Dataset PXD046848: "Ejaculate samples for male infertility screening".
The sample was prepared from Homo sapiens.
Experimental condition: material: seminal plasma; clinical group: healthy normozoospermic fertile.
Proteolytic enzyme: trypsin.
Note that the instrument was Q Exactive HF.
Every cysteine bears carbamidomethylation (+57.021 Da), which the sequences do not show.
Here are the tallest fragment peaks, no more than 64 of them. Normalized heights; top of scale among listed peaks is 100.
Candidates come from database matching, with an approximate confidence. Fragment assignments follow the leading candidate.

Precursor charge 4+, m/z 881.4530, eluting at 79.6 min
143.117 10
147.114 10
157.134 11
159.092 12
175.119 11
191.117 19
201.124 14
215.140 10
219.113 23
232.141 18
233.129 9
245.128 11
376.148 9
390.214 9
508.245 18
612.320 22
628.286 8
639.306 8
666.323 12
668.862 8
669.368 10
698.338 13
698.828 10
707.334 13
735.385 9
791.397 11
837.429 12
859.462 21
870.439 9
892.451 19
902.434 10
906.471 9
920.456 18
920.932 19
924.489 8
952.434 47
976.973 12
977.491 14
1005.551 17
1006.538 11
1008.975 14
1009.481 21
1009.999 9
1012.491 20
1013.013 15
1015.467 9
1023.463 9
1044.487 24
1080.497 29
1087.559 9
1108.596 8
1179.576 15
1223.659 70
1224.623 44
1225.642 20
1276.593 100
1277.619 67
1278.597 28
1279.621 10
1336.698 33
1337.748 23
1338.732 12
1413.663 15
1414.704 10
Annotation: 175.12 is y1 +R; 232.14 is y2 +G; 508.25 is y4 +FE; 735.39 is y6 +QV; 952.43 is y8 +GC; 1023.46 is y9 +A; 1080.50 is y10 +G; 1179.58 is y11 +V; 1276.59 is y12 +P; 1413.66 is y13 +H; 707.33 is y13++; 1008.98 is y18++; 1044.49 is y19++ +A; 219.11 is b2 +AF; 924.49 is b9; 1108.60 is b11 +LA; 1223.66 is b12 +D; 612.32 is b12++; 668.86 is b13++ +L; 698.34 is y13-H2O++; 698.83 is y13-NH3++; 906.47 is b9-H2O; 191.12 is a2; 201.12 is internal IS; 215.14 is internal LT; 669.37 is b13++ M+1; 1009.48 is y18++ M+1
Suggested sequence: AFLTGPHISLADLVAITELM[+15.9949]HPVGAGCQVFEGR - confident
Mods: oxidation on M20 | Molecular formula: C157H248N42O46S2 | Monoisotopic mass: 3521.7799 Da | Precursor mass error: +0.8 ppm | Share of listed intensity explained: 49% | Cleavages seen: 17 of 32 | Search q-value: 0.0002 | Order not fixed by the main ion series: A1-F2, L3-S9, L10-A11, I16-M20, G26-C27, Q28-V29, F30-E31